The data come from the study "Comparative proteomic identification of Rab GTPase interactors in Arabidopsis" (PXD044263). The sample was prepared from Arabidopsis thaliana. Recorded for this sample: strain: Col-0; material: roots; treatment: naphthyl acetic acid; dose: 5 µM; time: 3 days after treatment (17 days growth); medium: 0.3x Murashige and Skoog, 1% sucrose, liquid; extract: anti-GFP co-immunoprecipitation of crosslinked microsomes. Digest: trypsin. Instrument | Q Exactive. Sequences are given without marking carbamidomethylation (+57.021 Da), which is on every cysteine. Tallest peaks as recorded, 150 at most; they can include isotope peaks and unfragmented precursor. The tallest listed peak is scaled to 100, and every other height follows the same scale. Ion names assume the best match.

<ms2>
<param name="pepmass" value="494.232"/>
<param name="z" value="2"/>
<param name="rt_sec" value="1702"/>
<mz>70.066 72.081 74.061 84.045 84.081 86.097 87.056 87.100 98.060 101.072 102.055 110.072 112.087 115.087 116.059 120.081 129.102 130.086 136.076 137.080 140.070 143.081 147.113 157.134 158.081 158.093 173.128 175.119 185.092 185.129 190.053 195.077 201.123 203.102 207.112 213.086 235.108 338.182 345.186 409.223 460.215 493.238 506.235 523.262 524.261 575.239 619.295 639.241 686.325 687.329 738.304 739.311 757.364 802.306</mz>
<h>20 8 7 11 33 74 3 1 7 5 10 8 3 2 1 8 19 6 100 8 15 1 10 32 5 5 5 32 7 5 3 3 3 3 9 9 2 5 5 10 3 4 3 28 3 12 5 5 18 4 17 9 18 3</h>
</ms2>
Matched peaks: imm(Y) = 136.076 | y1 = 175.119 | y4 = 523.262 | y5 = 686.325 | y6 = 757.364 | imm(E-H2O) = 84.045 | a1 = 102.055 | y3 = 409.223 | b2-H2O = 213.086 | imm(Y) 13C = 137.080 | imm(T) = 74.061 | y1-NH3 = 158.093 | y2 = 338.182 | y5 13C = 687.329 | y4-NH3 = 506.235 | a2 = 203.102 | imm(N) = 87.056 | imm(R-NH3) = 112.087 | y4 13C = 524.261
Candidate peptides:
  ETAYNAYR: 99%
Modifications: none | Theoretical neutral mass: 986.4458 Da | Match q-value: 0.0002 | Order taken from the database: E1-T2